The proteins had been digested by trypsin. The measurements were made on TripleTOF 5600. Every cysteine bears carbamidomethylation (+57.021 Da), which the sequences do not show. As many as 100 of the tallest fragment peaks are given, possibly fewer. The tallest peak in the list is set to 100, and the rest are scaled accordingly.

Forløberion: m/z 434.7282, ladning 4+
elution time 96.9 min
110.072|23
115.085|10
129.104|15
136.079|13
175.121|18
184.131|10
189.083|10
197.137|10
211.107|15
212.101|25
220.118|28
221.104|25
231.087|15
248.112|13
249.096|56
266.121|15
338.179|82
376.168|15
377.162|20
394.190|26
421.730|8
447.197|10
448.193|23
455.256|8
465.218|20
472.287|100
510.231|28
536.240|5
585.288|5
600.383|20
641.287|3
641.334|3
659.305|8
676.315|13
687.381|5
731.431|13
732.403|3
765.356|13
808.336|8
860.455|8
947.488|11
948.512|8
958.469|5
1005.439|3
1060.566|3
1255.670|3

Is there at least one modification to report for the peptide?
No modification to report.

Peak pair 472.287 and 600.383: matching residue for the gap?
A residue mass of 128.095, that of lysine (K), matches the observed gap of 128.096.

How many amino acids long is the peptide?
15 residues.

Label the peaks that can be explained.
175.121 y1 | 472.287 y4 | 600.383 y5 | 731.431 y6 | 860.455 y7 | 947.488 y8 | 1060.566 y9 | 266.121 b2 | 394.190 b3 | 465.218 b4 | 676.315 b6 | 455.256 y4-NH3 | 421.730 y7-H2O²⁺ | 248.112 b2-H2O | 249.096 b2-NH3 | 376.168 b3-H2O | 377.162 b3-NH3 | 189.083 b3-NH3²⁺ | 448.193 b4-NH3 | 212.101 int. PN | 110.072 immonium H

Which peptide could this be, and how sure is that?
QHQAPNISEMKPVTR
Probability: 0.99

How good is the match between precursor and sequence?
Error in ppm: +0.1 (calculated m/z 434.7282).

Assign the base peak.
Peak at m/z 472.287, assigned y4: the last 4 residues (PVTR), charge 1+.